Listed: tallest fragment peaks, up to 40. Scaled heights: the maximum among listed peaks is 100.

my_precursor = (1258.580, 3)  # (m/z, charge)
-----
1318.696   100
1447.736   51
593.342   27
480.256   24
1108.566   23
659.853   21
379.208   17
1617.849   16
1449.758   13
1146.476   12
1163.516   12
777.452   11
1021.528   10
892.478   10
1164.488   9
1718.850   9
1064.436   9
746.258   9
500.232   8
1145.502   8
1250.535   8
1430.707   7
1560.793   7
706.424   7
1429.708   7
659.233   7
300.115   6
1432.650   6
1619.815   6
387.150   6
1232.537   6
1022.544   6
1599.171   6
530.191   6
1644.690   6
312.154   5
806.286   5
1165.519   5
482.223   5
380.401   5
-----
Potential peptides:
  TSESITSNEDVSPDVCDEFTGIEPLSEDAIITGFR	probable
Modifications: none
Calculated monoisotopic mass: 3772.7149 Da
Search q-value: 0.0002
Protein's organism: Homo sapiens
Precursor neutral mass: 3772.718 Da
Order not fixed by the main ion series: T1-D10, P13-T20, G21-I22, P24-L25, G33-R35
Matched peaks: 300.12 [b3-H2O] | 312.15 [int PDV] | 379.21 [y3] | 387.15 [b4-H2O] | 480.26 [y4] | 500.23 [b5-H2O] | 530.19 [int PDVCD] | 593.34 [y5] | 659.23 [int PDVCDE] | 659.85 [y12 2+] | 706.42 [y6] | 777.45 [y7] | 892.48 [y8] | 1021.53 [y9] | 1064.44 [b10] | 1108.57 [y10] | 1145.50 [b11-H2O] | 1146.48 [b11-NH3] | 1163.52 [b11] | 1232.54 [b12-H2O] | 1250.54 [b12] | 1318.70 [y12] | 1430.71 [y13-NH3] | 1447.74 [y13] | 1617.85 [y15]

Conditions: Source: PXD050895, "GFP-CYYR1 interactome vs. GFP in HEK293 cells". Sample from Homo sapiens. The sample: strain: HEK293; material: cell lysate; extract: GFP-Trap affinity pull-down. Proteins were proteolysed with trypsin. Mass spectrometer: Q Exactive HF-X. Fragmentation method: HCD.